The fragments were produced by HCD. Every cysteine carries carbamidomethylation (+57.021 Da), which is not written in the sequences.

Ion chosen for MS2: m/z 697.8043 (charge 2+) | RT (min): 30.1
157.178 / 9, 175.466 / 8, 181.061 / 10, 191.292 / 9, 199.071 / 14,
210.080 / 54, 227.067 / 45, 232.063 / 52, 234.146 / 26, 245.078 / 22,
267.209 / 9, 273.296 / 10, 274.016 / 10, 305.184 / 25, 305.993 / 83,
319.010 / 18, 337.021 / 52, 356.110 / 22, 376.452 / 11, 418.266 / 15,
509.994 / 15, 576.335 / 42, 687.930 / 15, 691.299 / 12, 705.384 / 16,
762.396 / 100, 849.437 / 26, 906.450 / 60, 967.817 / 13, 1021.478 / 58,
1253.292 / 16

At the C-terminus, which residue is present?
It is lysine (K).

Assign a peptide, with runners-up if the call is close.
EDEDGSGESALASK 99%

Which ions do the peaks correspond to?
y8 at 762.396, y10 at 906.450, y11 at 1021.478, b2-18 at 227.067, y6 at 576.335, y9 at 849.437, y2 at 234.146, y3 at 305.184, b3-18 at 356.110, b2 at 245.078, y7 at 705.384, y4 at 418.266